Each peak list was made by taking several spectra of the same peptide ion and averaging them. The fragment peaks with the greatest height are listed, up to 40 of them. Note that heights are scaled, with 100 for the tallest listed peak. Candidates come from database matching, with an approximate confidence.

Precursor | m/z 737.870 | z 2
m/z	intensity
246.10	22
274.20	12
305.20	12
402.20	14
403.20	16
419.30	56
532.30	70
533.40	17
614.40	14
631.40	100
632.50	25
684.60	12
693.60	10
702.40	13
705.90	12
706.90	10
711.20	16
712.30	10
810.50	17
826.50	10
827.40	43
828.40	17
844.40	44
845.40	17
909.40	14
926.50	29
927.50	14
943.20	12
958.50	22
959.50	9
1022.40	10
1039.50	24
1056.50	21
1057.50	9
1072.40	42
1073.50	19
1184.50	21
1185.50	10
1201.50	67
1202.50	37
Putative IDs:
1. C(cam)IENNNVVINSAK [confident, 99%]
Elemental formula: C60H103N19O22S
Calculated monoisotopic mass: 1473.7246 Da
Cleavages seen: 7 of 12
From protein: Fimbrin (fim1, O59945)
Fragment assignments: 246.10 [a2] | 274.20 [b2] | 305.20 [y3] | 402.20 [y4-NH3] | 403.20 [b3] | 419.30 [y4] | 532.30 [y5] | 533.40 [y5 M+1] | 631.40 [y6] | 632.50 [y6 M+1] | 826.50 [y8-H2O] | 827.40 [b7-NH3 or y8-NH3] | 844.40 [y8 or b7] | 958.50 [y9] | 959.50 [y9 M+1] | 1039.50 [b9-NH3] | 1056.50 [b9] | 1057.50 [b9 M+1] | 1072.40 [y10] | 1073.50 [y10 M+1] | 1201.50 [y11] | 1202.50 [y11 M+1]

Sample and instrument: Derived from Schizosaccharomyces pombe. How were the ions fragmented? By CID. Low-resolution MS/MS; allow 0.5 m/z on fragment masses.